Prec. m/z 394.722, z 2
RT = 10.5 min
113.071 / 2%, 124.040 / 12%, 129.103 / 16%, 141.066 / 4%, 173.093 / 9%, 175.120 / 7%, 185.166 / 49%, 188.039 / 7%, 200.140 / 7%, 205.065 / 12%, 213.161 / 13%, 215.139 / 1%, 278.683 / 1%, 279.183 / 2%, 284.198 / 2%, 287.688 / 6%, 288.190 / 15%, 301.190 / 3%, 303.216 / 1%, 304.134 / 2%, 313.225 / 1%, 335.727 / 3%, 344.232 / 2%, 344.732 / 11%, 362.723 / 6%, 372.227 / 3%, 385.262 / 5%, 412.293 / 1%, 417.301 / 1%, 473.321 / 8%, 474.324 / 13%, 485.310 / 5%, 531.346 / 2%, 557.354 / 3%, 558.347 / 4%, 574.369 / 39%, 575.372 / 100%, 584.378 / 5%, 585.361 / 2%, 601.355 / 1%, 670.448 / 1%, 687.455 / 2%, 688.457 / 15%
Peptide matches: {"GM[Oxidation]VLAKPG": "good"}
Mods: oxidation on M2; Formula: C34H61N9O10S; Bonds covered: 5 of 7; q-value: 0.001; Source protein: Elongation factor Tu (tuf, A0A1M6M036); Peptide ends: one end was not made by the enzyme; Stretches of unproven order: G1-M2, P7-G8
Identified fragments:
113.071 / 2% ?, 124.040 / 12% ?, 129.103 / 16% ?, 141.066 / 4% b2-64, 173.093 / 9% y2, 175.120 / 7% ?, 185.166 / 49% ?, 188.039 / 7% ?, 200.140 / 7% ?, 205.065 / 12% b2, 213.161 / 13% ?, 215.139 / 1% ?, 278.683 / 1% ?, 279.183 / 2% ?, 284.198 / 2% ?, 287.688 / 6% ?, 288.190 / 15% ?, 301.190 / 3% y3, 303.216 / 1% ?, 304.134 / 2% b3, 313.225 / 1% ?, 335.727 / 3% ?, 344.232 / 2% ?, 344.732 / 11% ?, 362.723 / 6% precursor-64^2+, 372.227 / 3% y4, 385.262 / 5% ?, 412.293 / 1% ?, 417.301 / 1% ?, 473.321 / 8% ?, 474.324 / 13% ?, 485.310 / 5% y5, 531.346 / 2% ?, 557.354 / 3% ?, 558.347 / 4% ?, 574.369 / 39% ?, 575.372 / 100% ?, 584.378 / 5% y6, 585.361 / 2% ?, 601.355 / 1% ?, 670.448 / 1% ?, 687.455 / 2% ?, 688.457 / 15% ?

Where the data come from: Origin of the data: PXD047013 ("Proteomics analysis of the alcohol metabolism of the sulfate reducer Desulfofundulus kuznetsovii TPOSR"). This one is from Desulfofundulus sp. TPOSR. The sample: strain: TPOSR (DSM 110707); genome: GCF_011393055.1; material: cells; treatment: lactate (20 mM) as electron donor; time: mid-exponential phase. Proteins were cut into peptides with trypsin. Measured on Orbitrap Exploris 480 (HCD).